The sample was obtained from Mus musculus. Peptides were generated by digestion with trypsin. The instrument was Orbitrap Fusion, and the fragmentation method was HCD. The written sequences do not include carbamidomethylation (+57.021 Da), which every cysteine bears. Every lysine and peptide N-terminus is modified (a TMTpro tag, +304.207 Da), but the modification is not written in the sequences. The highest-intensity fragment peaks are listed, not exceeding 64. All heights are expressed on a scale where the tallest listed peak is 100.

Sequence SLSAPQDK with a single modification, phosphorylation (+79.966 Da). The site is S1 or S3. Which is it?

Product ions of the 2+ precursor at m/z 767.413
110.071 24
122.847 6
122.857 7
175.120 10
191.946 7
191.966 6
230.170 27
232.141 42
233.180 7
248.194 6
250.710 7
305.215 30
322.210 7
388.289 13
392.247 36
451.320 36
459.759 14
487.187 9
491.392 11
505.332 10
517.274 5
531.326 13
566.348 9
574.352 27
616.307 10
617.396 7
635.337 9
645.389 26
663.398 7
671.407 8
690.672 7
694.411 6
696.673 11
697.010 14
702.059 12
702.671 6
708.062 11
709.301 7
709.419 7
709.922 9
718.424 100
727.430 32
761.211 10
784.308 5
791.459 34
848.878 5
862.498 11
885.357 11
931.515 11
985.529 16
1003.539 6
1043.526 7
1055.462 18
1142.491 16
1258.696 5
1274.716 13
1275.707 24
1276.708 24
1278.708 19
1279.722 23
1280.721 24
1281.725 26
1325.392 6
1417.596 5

site: S3 | peptide: SLS[Phospho]APQDK. There is a fit between b1 at 392.247 and b2 at 505.332 and S3, and none between b1 at 392.247 and b2 at 505.332 and S1.

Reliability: 0.99
Assigned peaks:
451.320	y1
566.348	y2
694.411	y3
791.459	y4
862.498	y5
392.247	b1
505.332	b2
931.515	y6-98
574.352	b3-98
645.389	b4-98
985.529	b7-98
718.424	prec-98^2+
305.215	intact tag